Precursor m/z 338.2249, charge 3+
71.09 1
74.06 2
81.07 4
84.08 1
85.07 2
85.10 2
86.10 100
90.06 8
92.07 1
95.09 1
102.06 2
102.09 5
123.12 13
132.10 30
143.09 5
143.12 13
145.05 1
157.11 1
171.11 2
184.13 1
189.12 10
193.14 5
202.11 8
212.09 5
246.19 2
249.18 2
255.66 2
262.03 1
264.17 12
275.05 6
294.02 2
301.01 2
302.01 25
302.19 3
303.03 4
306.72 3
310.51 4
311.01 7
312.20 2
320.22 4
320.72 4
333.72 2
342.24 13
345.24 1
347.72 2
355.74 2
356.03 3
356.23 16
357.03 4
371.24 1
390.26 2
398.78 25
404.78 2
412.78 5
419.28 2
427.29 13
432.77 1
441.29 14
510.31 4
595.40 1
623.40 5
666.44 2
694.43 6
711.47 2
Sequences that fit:
1) RTLRLALGL (confidence 99%)
Theoretical neutral mass: 1011.6553 Da | Matched intensity: 50% | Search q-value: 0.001 | Neutral mass: 1011.653 Da | Residues whose order the peaks leave open: R1-L3
Explained peaks:
* 132.10 = y1
* 189.12 = y2
* 371.24 = b3
* 264.17 = b4++
* 320.72 = b5++
* 711.47 = b6
* 356.23 = b6++
* 412.78 = b7++
* 441.29 = b8++
* 171.11 = y2-H2O
* 510.31 = b4-NH3
* 255.66 = b4-NH3++
* 623.40 = b5-NH3
* 312.20 = b5-NH3++
* 694.43 = b6-NH3
* 347.72 = b6-NH3++
* 432.77 = b8-NH3++
* 74.06 = imm. T
* 86.10 = imm. L/I

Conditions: The sample was sourced from Homo sapiens. Sample conditions: material: kidney tumour tissue; clinical group: renal cell carcinoma; extract: HLA class I immunopeptides (W6/32 immunoprecipitation); fraction: 6. Protease treatment was omitted before the peptides were measured. The peptides were measured on Q Exactive HF.